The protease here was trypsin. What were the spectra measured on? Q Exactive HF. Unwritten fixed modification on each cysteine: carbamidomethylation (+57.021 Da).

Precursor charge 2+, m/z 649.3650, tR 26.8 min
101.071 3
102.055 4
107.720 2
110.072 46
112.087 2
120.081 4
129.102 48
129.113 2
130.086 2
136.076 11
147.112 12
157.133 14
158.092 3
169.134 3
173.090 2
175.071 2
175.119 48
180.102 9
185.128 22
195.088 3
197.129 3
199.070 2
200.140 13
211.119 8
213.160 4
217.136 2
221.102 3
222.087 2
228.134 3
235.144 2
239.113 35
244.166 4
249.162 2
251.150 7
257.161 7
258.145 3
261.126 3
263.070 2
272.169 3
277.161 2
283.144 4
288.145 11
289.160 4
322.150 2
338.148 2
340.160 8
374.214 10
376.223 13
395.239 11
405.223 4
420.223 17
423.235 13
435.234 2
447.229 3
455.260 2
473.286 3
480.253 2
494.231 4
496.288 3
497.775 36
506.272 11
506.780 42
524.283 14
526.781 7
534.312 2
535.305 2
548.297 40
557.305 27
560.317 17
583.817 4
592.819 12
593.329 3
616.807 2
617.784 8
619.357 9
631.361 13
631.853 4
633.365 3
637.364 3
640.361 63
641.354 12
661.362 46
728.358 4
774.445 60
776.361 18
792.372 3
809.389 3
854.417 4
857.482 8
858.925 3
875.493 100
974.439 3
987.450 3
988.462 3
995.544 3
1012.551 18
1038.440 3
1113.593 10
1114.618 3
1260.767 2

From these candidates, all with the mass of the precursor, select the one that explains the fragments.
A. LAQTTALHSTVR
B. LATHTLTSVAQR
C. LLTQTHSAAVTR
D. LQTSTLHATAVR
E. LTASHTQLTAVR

Answer: B

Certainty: 0.99
Assignments:
mz,ion
101.071,imm Q
110.072,imm H
112.087,imm R-17
129.113,imm R
157.133,a2
158.092,y1-17
173.090,int AT
175.119,y1
185.128,b2
211.119,int TH-28
221.102,int TH-18
239.113,int TH
258.145,int SVA
322.150,int THT-18
340.160,int THT
374.214,y3
395.239,a4
405.223,b4-18
423.235,b4
473.286,y4
496.288,a5
497.775,y9-18^2+
506.272,b5-18
506.780,y9^2+
524.283,b5
548.297,y10-18^2+
557.305,y10^2+
560.317,y5
583.817,y11-18^2+
592.819,y11^2+
619.357,b6-18
637.364,b6
640.361,p-18^2+
661.362,y6
774.445,y7
857.482,y8-18
875.493,y8
995.544,b10
1012.551,y9
1113.593,y10